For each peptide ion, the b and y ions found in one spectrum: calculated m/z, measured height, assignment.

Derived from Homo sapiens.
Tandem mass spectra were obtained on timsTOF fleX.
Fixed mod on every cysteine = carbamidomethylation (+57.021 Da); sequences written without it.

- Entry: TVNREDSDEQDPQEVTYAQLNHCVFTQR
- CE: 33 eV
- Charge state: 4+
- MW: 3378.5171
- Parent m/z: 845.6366
m/z (Th), Height, ion
587.752, 708, b(10)^2
645.266, 733, b(11)^2
651.822, 974, y(10)^2
687.341, 774, y(11)^2
693.792, 633, b(12)^2
715.337, 500, b(6)
819.396, 999, y(13)^2
871.877, 624, b(15)^2
933.452, 641, y(15)^2
997.481, 541, y(16)^2
1046.007, 433, y(17)^2
1046.438, 566, b(9)
1061.495, 92, y(8)
1103.521, 658, y(18)^2
1174.497, 400, b(10)
1174.579, 408, y(9)
1289.524, 350, b(11)

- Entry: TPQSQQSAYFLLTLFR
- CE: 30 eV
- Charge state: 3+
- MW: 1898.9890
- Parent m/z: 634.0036
m/z (Th), Height, ion
322.187, 433, y(2)
435.271, 533, y(3)
536.319, 979, y(4)
542.257, 579, b(5)
649.403, 999, y(5)
670.315, 699, b(6)
757.348, 513, b(7)
762.487, 786, y(6)
828.385, 486, b(8)
909.556, 353, y(7)
991.448, 619, b(9)
1072.619, 373, y(8)
1138.516, 586, b(10)
1251.600, 333, b(11)

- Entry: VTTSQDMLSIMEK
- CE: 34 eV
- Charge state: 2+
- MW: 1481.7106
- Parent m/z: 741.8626
m/z (Th), Height, ion
201.123, 364, b(2)
407.196, 298, y(3)
517.262, 999, b(5)
520.280, 834, y(4)
607.312, 549, y(5)
632.289, 205, b(6)
720.396, 410, y(6)
763.329, 596, b(7)
851.437, 397, y(7)
876.413, 225, b(8)
963.445, 66, b(9)
966.463, 66, y(8)
1076.529, 73, b(10)
1094.522, 218, y(9)
1181.554, 748, y(10)
1282.602, 132, y(11)
1383.649, 73, y(12)

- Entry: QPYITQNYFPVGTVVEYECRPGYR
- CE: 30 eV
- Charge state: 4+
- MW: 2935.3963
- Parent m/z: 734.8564
m/z (Th), Height, ion
603.314, 826, b(5)
714.340, 529, y(11)^2
731.372, 291, b(6)
793.375, 476, y(13)^2
842.909, 458, y(14)^2
845.415, 274, b(7)
891.436, 999, y(15)^2
964.970, 65, y(16)^2
1008.479, 172, b(8)
1155.547, 387, b(9)

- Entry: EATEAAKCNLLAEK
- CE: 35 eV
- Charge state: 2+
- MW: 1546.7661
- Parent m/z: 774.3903
m/z (Th), Height, ion
276.155, 292, y(2)
347.193, 195, y(3)
460.277, 637, y(4)
502.214, 999, b(5)
573.361, 336, y(5)
687.404, 769, y(6)
701.346, 734, b(7)
847.434, 380, y(7)
975.529, 583, y(8)
1117.603, 486, y(10)
1201.588, 628, b(11)
1347.694, 530, y(12)

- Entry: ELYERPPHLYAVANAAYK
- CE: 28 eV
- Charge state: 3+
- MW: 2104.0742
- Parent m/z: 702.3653
m/z (Th), Height, ion
535.240, 250, b(4)
566.293, 201, y(5)
568.298, 717, b(9)^2
637.330, 999, y(6)
649.830, 113, b(10)^2
685.349, 395, b(11)^2
691.341, 411, b(5)
734.883, 653, b(12)^2
785.928, 758, y(14)^2
788.394, 451, b(6)
807.436, 210, y(8)
827.423, 862, b(14)^2
898.460, 508, b(16)^2
931.981, 733, y(16)^2
970.499, 266, y(9)
1022.505, 379, b(8)
1083.583, 419, y(10)

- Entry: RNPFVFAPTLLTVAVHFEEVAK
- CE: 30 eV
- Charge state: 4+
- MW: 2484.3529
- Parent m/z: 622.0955
m/z (Th), Height, ion
258.140, 138, b(4)^2
271.151, 93, b(2)
307.674, 50, b(5)^2
317.218, 44, y(3)
368.204, 40, b(3)
381.208, 38, b(6)^2
416.727, 119, b(7)^2
430.219, 102, y(7)^2
446.261, 47, y(4)
465.253, 92, b(8)^2
515.272, 380, y(9)^2
515.273, 365, b(4)
515.777, 215, b(9)^2
564.806, 142, y(10)^2
575.304, 122, y(5)
614.341, 935, b(5)
615.330, 414, y(11)^2
671.872, 305, y(12)^2
679.385, 48, b(12)^2
722.372, 224, y(6)
728.414, 264, y(13)^2
728.919, 50, b(13)^2
761.409, 853, b(6)
764.438, 71, b(14)^2
778.938, 188, y(14)^2
827.464, 458, y(15)^2
832.446, 999, b(7)
859.431, 175, y(7)
862.983, 171, y(16)^2
936.517, 105, y(17)^2
958.499, 166, y(8)
986.051, 92, y(18)^2
1029.536, 107, y(9)
1030.547, 138, b(9)
1128.605, 72, y(10)
1143.631, 67, b(10)
1229.652, 90, y(11)
1342.737, 40, y(12)
1455.821, 22, y(13)
1456.831, 26, b(13)
1556.868, 34, y(14)

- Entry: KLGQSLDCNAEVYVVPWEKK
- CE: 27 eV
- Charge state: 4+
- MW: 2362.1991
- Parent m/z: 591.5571
m/z (Th), Height, ion
299.208, 278, b(3)
344.195, 322, y(5)^2
393.729, 200, y(6)^2
404.250, 322, y(3)
427.266, 144, b(4)
443.263, 462, y(7)^2
451.724, 525, b(8)^2
514.298, 829, b(5)
524.795, 411, y(8)^2
544.264, 581, b(10)^2
574.329, 474, y(9)^2
590.330, 599, y(4)
608.785, 278, b(11)^2
627.382, 862, b(6)
638.850, 433, y(10)^2
658.319, 311, b(12)^2
674.369, 681, y(11)^2
687.382, 696, y(5)
731.390, 174, y(12)^2
739.851, 329, b(13)^2
742.409, 466, b(7)
786.451, 318, y(6)
789.385, 159, b(14)^2
811.406, 229, y(13)^2
868.919, 999, y(14)^2
885.519, 426, y(7)
902.440, 115, b(8)
968.977, 285, y(16)^2
1016.483, 196, b(9)
1048.583, 218, y(8)
1087.520, 292, b(10)
1147.651, 166, y(9)
1276.694, 185, y(10)
1347.731, 222, y(11)

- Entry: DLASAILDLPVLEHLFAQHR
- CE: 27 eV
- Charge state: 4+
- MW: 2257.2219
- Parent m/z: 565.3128
m/z (Th), Height, ion
229.118, 371, b(2)
386.217, 722, y(6)^2
387.187, 406, b(4)
440.236, 430, y(3)
454.746, 549, y(7)^2
458.225, 287, b(5)
511.274, 262, y(4)
519.267, 455, y(8)^2
571.309, 781, b(6)
575.809, 455, y(9)^2
625.344, 559, y(10)^2
658.342, 460, y(5)
673.870, 999, y(11)^2
684.393, 173, b(7)
730.412, 366, y(12)^2
771.426, 242, y(6)
787.926, 554, y(13)^2
799.420, 356, b(8)
844.468, 772, y(14)^2
901.010, 588, y(15)^2
908.485, 272, y(7)
936.528, 366, y(16)^2
1037.528, 272, y(8)

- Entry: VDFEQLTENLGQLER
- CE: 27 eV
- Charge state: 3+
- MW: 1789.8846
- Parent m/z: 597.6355
m/z (Th), Height, ion
358.208, 923, y(6)^2
362.171, 257, b(3)
479.751, 628, y(8)^2
491.214, 866, b(4)
545.304, 466, y(4)
602.326, 999, y(5)
619.272, 742, b(5)
650.846, 580, y(11)^2
715.410, 695, y(6)
732.356, 419, b(6)
829.453, 238, y(7)
833.404, 276, b(7)
958.495, 647, y(8)
962.447, 723, b(8)
1059.543, 533, y(9)
1076.490, 419, b(9)
1246.595, 257, b(11)

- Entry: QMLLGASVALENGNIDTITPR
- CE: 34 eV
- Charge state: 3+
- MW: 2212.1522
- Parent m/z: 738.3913
m/z (Th), Height, ion
272.172, 485, y(2)
373.190, 319, b(3)
373.219, 491, y(3)
486.303, 414, y(4)
550.788, 780, y(10)^2
587.351, 408, y(5)
614.333, 420, b(6)
671.852, 455, y(12)^2
701.365, 378, b(7)
702.378, 999, y(6)
800.420, 420, y(15)^2
800.433, 633, b(8)
815.462, 414, y(7)
871.471, 367, b(9)
929.505, 301, y(8)
977.534, 301, y(19)^2
984.555, 349, b(10)
986.527, 473, y(9)
1100.569, 290, y(10)
1229.612, 467, y(11)
1284.662, 130, b(13)
1342.696, 201, y(12)
1413.733, 189, y(13)

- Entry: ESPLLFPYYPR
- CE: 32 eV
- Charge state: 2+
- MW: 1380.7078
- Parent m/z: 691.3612
m/z (Th), Height, ion
427.219, 321, b(4)
540.303, 58, b(5)
687.371, 251, b(6)
695.351, 999, y(5)
842.420, 374, y(6)
955.504, 310, y(7)
1110.551, 450, b(9)

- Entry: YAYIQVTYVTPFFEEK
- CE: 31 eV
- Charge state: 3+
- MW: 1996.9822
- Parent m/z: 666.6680
m/z (Th), Height, ion
398.171, 493, b(3)
405.198, 493, y(3)
449.221, 381, y(7)^2
580.287, 638, y(9)^2
639.314, 423, b(5)
699.335, 402, y(5)
738.382, 243, b(6)
796.388, 749, y(6)
839.430, 284, b(7)
897.435, 999, y(7)
996.504, 69, y(8)
1101.562, 194, b(9)
1159.567, 187, y(9)
1260.615, 402, y(10)